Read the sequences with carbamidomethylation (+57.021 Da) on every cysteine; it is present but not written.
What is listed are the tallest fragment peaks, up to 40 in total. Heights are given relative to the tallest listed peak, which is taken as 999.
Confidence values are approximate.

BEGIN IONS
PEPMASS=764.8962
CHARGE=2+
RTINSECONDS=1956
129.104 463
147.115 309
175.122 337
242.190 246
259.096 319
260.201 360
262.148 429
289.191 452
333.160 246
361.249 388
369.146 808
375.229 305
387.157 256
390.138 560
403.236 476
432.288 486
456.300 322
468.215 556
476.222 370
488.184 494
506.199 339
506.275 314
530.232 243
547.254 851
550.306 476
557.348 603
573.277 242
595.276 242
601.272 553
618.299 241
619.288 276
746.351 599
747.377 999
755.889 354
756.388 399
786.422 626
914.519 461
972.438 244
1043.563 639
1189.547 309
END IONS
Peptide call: TN(-nh3)STVEKNDTPAIR, 0.70; or none of these, 0.30
Labelled peaks: 175.122 (y1); 369.146 (b4-H2O); 387.157 (b4); 456.300 (y4); 468.215 (b5-H2O); 557.348 (y5); 755.889 (prec-H2O++); 756.388 (prec-NH3++); 786.422 (y7); 914.519 (y8); 972.438 (b9); 1043.563 (y9)

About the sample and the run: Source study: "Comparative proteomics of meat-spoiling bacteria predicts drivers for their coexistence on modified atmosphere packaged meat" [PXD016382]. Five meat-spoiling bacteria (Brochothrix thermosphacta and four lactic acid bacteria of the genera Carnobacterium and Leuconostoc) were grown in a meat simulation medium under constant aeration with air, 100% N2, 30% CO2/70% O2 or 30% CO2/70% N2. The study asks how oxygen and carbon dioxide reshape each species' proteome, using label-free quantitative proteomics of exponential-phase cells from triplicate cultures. Sample details: material: bacterial cells; medium: meat simulation medium; time: exponential growth phase. Cleaved with trypsin. The instrument was Q Exactive HF-X, and the fragmentation method was HCD.